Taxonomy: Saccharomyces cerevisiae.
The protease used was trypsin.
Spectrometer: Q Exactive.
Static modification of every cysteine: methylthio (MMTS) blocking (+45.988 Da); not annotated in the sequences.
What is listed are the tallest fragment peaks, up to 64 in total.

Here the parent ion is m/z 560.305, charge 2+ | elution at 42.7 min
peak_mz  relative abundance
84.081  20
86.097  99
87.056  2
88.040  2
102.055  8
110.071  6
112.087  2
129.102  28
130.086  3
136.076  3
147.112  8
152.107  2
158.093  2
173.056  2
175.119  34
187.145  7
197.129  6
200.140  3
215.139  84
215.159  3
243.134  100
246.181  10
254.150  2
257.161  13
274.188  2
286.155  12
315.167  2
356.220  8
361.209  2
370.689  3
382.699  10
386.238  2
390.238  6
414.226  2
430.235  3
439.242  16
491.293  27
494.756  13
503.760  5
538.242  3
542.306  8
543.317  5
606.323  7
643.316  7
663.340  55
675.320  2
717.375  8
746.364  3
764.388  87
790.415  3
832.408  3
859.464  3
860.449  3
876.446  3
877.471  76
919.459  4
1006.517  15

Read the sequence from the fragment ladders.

The precursor at m/z 560.305 with charge 2+ has a neutral mass of 1118.595 Da.

Reading the y ions from the C-terminus, with water plus a proton (19.018) as the start:
y1 175.119: +156.101 = R
y ion 491.293: +316.174 = a stretch that the mass alone does not identify
y ion 606.323: +115.030 = D
y ion 663.340: +57.017 = G
y ion 764.388: +101.048 = T
y ion 877.471: +113.083 = L/I
y ion 1006.517: +129.046 = E
From the last y ion up to MH+: 113.09 = L/I

b ladder as read from the N-terminus, with a proton (1.007) as the base:
b2 243.134: +242.127 = tentatively E + L/I, or K + N, order unknown
b3 356.220: +113.086 = L/I

Result: LELTGD<gap 316.174>R, incomplete where a mass is shown. Leu and Ile weigh the same, so both are written L.

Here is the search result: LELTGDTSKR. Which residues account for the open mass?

TSK weighs 316.175, for the gap of 316.174.
The peptide's calculated mass is 1118.593 Da.

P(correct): 0.99
Interpreted peaks: 84.081 is imm. K-NH3, 86.097 is imm. L/I, 88.040 is imm. D, 102.055 is imm. E, 112.087 is imm. R-NH3, 158.093 is y1-NH3, 173.056 is internal-GD, 175.119 is y1, 215.139 is a2, 243.134 is b2, 356.220 is b3, 382.699 is y7++, 430.235 is y8-H2O++, 439.242 is y8++, 491.293 is y4, 494.756 is y9-H2O++, 503.760 is y9++, 606.323 is y5, 663.340 is y6, 764.388 is y7, 859.464 is y8-H2O, 860.449 is y8-NH3, 877.471 is y8, 1006.517 is y9